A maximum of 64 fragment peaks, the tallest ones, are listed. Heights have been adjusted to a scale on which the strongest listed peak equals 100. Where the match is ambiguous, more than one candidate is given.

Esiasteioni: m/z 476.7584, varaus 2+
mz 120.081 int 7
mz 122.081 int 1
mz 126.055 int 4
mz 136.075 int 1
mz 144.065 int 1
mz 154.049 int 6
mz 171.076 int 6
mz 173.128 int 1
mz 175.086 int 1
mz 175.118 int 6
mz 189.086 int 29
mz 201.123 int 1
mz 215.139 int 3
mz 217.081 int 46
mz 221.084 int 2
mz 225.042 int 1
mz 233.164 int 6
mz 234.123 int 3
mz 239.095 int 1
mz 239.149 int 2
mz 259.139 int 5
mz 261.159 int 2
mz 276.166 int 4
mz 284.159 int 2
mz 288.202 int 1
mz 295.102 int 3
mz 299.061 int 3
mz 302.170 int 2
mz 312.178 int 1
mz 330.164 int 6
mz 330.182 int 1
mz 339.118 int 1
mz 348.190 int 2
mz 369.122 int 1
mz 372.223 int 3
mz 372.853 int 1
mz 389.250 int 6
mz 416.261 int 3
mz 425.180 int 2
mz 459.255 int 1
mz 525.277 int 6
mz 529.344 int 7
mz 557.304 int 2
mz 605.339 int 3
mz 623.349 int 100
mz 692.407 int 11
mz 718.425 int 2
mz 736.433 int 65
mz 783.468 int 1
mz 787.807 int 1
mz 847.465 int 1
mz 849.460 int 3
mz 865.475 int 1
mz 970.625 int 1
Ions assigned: 120.081 imm F, 173.128 internal-SL-CO, 175.118 y1, 189.086 a2, 201.123 internal-SL, 215.139 internal-LT, 217.081 b2, 233.164 internal-IF-CO, 259.139 y2-NH3, 261.159 internal-IF, 276.166 y2, 302.170 a3, 312.178 y5²⁺, 330.164 b3, 330.182 internal-IFS-H2O, 348.190 internal-IFS, 372.223 y3-NH3, 389.250 y3, 459.255 y4-NH3, 605.339 y5-H2O, 623.349 y5, 718.425 y6-H2O, 736.433 y6, 847.465 y7-H2O, 865.475 y7
Candidates, best first:
  SEIFSLTR, confident
Elemental formula: C42H69N11O14 | Error: -0.3 ppm | Matched intensity: 80% | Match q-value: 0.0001 | Protein: Uncharacterized leukocidin-like protein 1 (SAV2004, Q99SN8) | Residues: 225-232 | Observed mass: 951.502 Da | Stretches of unproven order: F4-S5

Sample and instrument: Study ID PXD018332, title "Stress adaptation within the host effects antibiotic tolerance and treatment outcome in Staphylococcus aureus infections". In terms of species, the sample is from Staphylococcus aureus. Sample conditions: extract: insoluble protein fraction, trypsin digest. The digest was prepared with trypsin. Note that the instrument was Q Exactive.